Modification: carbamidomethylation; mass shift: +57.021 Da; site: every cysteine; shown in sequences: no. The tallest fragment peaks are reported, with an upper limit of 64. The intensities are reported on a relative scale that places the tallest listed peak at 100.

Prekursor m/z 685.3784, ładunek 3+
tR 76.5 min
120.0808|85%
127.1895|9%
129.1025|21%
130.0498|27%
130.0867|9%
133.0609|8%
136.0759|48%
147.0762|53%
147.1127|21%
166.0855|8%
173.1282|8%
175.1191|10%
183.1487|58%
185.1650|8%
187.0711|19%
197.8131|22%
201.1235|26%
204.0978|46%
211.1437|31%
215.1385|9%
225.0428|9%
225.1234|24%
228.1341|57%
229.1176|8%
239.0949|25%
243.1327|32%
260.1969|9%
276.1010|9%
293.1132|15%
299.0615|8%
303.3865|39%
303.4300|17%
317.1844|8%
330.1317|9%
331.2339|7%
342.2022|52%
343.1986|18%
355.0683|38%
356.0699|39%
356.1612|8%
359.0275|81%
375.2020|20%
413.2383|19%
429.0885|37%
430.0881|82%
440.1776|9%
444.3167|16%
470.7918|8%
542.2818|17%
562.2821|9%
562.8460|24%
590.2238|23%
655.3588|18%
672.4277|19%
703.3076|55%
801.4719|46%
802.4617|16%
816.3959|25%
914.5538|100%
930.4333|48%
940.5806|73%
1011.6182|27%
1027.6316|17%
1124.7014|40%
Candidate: M(ox)QEQGLINPIIEIDLAIK (99%)
Mods: oxidation on M1 | Theoretical neutral mass: 2053.1129 Da | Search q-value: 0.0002 | Neutral mass: 2053.113 Da
Assigned peaks: 147.1127 -> y1, 260.1969 -> y2, 331.2339 -> y3, 444.3167 -> y4, 672.4277 -> y6, 801.4719 -> y7, 914.5538 -> y8, 1027.6316 -> y9, 1124.7014 -> y10, 562.8460 -> y10^2, 276.1010 -> b2, 590.2238 -> b5, 703.3076 -> b6, 816.3959 -> b7, 930.4333 -> b8, 129.1025 -> y1-H2O, 130.0867 -> y1-NH3, 342.2022 -> IDL internal, 413.2383 -> IDLA internal

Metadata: The digesting enzyme was trypsin. Fragmentation by HCD.